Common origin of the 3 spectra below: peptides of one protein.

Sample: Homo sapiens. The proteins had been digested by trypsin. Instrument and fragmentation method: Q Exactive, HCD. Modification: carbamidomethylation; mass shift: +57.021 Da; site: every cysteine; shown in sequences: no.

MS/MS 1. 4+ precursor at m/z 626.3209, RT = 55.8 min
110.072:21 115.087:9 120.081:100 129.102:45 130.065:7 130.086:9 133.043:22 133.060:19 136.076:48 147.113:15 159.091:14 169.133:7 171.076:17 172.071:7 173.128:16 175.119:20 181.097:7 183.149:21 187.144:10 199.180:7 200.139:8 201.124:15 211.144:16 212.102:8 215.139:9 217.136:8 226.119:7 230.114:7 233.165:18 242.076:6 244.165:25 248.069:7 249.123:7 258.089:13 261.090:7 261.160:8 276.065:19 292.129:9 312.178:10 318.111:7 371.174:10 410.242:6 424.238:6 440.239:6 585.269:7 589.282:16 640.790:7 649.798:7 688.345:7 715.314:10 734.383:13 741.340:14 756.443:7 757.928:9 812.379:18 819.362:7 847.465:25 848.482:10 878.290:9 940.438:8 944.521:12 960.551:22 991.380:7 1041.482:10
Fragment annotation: 175.119 [y1] | 312.178 [y2] | 440.239 [y3] | 741.340 [y5] | 371.174 [y5^2] | 812.379 [y6] | 940.438 [y7] | 1041.482 [y8] | 585.269 [y10^2] | 649.798 [y11^2] | 715.314 [y12^2] | 211.144 [b2] | 734.383 [b7] | 847.465 [b8] | 424.238 [b8^2] | 960.551 [b9] | 640.790 [y11-18^2] | 183.149 [a2] | 212.102 [int. GAT-18] | 230.114 [int. GAT] | 318.111 [int. MEG] | 110.072 [imm(H)] | 159.091 [imm(W)]
Call: IPLDHGTLLIMEGATQADWQHR
Confidence: very strong, 99%
Not ruled out: n/a

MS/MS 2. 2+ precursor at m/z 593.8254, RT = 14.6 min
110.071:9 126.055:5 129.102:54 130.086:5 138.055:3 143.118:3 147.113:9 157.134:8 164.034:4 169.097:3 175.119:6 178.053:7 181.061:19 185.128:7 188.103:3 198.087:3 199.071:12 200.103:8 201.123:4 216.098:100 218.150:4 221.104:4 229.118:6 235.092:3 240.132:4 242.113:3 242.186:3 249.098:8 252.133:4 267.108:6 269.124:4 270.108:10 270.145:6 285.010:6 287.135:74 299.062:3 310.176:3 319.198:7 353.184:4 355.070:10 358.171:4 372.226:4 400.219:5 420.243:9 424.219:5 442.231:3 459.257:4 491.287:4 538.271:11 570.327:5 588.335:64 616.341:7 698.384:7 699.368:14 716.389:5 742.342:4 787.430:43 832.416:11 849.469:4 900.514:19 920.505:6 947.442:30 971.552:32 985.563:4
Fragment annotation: 147.113 [y1] | 218.150 [y2] | 319.198 [y3] | 420.243 [y4] | 491.287 [y5] | 588.335 [y6] | 716.389 [y7] | 787.430 [y8] | 900.514 [y9] | 971.552 [y10] | 216.098 [b2] | 287.135 [b3] | 400.219 [b4] | 129.102 [y1-18] | 130.086 [y1-17] | 201.123 [y2-17] | 570.327 [y6-18] | 698.384 [y7-18] | 699.368 [y7-17] | 198.087 [b2-18] | 199.071 [b2-17] | 269.124 [b3-18] | 270.108 [b3-17] | 188.103 [a2] | 372.226 [a4] | 157.134 [int. AI-28] | 169.097 [int. PA] | 185.128 [int. AI] | 200.103 [int. QA] | 252.133 [int. PAT-18] | 270.145 [int. PAT] | 442.231 [int. PATTA]
Call: SQAIAQPATTAK
Confidence: very strong, 99%
Not ruled out: n/a

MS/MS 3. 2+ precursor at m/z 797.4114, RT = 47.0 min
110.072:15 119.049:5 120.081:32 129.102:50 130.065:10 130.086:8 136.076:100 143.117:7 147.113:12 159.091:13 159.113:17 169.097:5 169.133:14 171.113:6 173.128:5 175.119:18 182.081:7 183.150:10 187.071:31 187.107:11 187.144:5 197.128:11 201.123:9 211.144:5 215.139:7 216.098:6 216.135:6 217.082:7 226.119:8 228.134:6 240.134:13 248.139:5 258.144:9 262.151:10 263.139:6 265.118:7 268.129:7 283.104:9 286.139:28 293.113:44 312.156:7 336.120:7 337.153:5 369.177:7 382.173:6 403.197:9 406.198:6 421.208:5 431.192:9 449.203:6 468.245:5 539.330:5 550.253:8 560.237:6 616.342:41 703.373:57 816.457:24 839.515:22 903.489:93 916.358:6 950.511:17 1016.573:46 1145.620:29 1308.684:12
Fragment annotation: 175.119 [y1] | 262.151 [y2] | 616.342 [y6] | 703.373 [y7] | 816.457 [y8] | 903.489 [y9] | 1016.573 [y10] | 1145.620 [y11] | 1308.684 [y12] | 187.071 [b2] | 286.139 [b3] | 449.203 [b4] | 268.129 [b3-18] | 431.192 [b4-18] | 560.237 [b5-18] | 258.144 [a3] | 421.208 [a4] | 159.113 [int. VS-28] | 169.097 [int. VS-18] | 173.128 [int. IS-28] | 187.107 [int. VS] | 201.123 [int. IS] | 263.139 [int. VY] | 265.118 [int. YE-28] | 293.113 [int. YE] | 406.198 [int. YEI] | 136.076 [imm(Y)]
Call: EGVYEISLSPTGVSR
Confidence: very strong, 99%
Not ruled out: n/a

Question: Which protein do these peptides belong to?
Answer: Alpha-ketoglutarate-dependent dioxygenase alkB homolog 3 (ALKBH3, Q96Q83).

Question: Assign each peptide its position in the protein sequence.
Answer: SQAIAQPATTAK (20-31), EGVYEISLSPTGVSR (75-89), IPLDHGTLLIMEGATQADWQHR (237-258).

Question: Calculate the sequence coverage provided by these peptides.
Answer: Coverage: 49 of 286 residues, 17%.